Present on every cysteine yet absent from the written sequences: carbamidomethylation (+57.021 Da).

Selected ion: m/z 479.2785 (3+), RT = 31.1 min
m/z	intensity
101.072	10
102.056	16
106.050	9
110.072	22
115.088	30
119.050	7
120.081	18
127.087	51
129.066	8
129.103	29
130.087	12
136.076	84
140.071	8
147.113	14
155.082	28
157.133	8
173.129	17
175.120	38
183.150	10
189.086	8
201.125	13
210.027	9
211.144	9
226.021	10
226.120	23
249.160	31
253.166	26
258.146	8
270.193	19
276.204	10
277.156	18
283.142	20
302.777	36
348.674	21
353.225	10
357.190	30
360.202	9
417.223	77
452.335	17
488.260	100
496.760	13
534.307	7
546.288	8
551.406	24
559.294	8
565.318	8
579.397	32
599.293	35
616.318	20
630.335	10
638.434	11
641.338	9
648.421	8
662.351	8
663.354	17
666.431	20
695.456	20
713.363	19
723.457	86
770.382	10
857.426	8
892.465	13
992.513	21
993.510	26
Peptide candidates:
* LRPLVSGPQAGGQR (almost certain)
Modifications: none | Elemental formula: C61H106N22O18 | Matched intensity: 57% | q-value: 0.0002 | Species: Rattus norvegicus | Neutral mass: 1434.814 Da | Order not fixed by the main ion series: L1-R2, P3-V5, G12-Q13
Labelled peaks: y5 (488.26); b7 (723.46); y4 (417.22); b2-17(2+) (127.09); y1 (175.12); y6-17 (599.29); b5 (579.40); y7(2+) (357.19); internal GP (155.08); b2-17 (253.17); a5 (551.41); internal PQ (226.12); y7-17(2+) (348.67); b6 (666.43); y6 (616.32); a7 (695.46); internal GPQ (283.14); b2 (270.19); y7 (713.36); a6 (638.43); y8 (770.38); immonium Q (101.07); b7-18(2+) (353.23); internal PL-28 (183.15); y3 (360.20); internal PL (211.14); y9 (857.43); b6-18 (648.42); internal AG (129.07)

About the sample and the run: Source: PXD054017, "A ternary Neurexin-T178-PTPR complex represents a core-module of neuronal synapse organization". Species in the dataset: Mus musculus and Rattus norvegicus. The protease used was trypsin. Peptides were fragmented with HCD.